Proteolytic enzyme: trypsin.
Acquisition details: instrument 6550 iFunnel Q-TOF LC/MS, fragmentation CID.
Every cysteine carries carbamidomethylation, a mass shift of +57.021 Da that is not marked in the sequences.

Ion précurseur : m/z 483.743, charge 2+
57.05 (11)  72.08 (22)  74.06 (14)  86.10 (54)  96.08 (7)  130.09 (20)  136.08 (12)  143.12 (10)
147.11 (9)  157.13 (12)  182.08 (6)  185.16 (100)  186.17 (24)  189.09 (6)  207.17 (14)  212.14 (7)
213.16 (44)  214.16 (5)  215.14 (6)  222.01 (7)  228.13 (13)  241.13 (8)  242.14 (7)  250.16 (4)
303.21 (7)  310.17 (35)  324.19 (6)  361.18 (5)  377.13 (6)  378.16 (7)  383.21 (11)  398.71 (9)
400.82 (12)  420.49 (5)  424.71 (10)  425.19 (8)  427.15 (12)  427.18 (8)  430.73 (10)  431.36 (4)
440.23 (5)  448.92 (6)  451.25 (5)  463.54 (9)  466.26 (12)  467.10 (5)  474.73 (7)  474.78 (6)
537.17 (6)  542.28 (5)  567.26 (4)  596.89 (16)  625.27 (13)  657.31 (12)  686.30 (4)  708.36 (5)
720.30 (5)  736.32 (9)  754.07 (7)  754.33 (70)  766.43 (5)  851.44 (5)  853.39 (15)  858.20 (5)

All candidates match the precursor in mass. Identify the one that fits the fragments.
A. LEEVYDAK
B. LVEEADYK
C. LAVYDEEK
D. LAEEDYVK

B
Series b and y, matched ions: 1 for A, 7 for B, 1 for C and 1 for D.

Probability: 0.98
Annotation:
185.16 → a2
754.33 → y6
86.10 → immonium L/I
213.16 → b2
310.17 → y2
186.17 → a2 13C
72.08 → immonium V
130.09 → y1-NH3
853.39 → y7
625.27 → y5
657.31 → b6
136.08 → immonium Y
736.32 → y6-H2O
474.73 → precursor-H2O²⁺
324.19 → b3-H2O
542.28 → b5